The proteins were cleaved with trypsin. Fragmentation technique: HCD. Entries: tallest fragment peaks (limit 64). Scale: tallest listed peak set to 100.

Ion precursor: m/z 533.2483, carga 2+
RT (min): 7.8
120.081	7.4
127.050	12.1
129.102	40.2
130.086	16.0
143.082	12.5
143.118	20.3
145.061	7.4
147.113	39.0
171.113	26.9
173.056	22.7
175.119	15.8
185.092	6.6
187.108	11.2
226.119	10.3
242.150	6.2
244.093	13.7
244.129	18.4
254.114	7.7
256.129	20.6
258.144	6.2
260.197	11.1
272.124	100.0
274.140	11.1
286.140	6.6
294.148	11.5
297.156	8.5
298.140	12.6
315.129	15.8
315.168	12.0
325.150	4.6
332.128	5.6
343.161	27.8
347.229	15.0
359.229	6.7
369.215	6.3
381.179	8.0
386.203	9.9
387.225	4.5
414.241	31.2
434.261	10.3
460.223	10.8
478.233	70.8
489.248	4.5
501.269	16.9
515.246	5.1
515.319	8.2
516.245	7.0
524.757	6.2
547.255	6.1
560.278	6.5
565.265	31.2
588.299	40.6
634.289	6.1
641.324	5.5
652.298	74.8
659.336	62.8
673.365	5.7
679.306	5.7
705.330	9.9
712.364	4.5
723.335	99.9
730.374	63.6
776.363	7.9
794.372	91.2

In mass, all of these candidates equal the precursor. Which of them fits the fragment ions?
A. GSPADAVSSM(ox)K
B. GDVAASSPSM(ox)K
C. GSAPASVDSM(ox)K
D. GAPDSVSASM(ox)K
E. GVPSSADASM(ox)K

Answer: B

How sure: almost certain
Assigned peaks:
147.113 → y1
294.148 → y2
381.179 → y3
478.233 → y4
565.265 → y5
652.298 → y6
723.335 → y7
794.372 → y8
173.056 → b2
272.124 → b3
343.161 → b4
129.102 → y1-H2O
130.086 → y1-NH3
460.223 → y4-H2O
501.269 → y5-CH4SO
547.255 → y5-H2O
588.299 → y6-CH4SO
634.289 → y6-H2O
659.336 → y7-CH4SO
705.330 → y7-H2O
730.374 → y8-CH4SO
776.363 → y8-H2O
254.114 → b3-H2O
325.150 → b4-H2O
145.061 → a2
244.129 → a3
315.168 → a4
143.082 → int(AA)
143.118 → int(VA-CO)
171.113 → int(VA)
185.092 → int(SP)
242.150 → int(VAA)
286.140 → int(DVA)
332.128 → int(PSM(ox))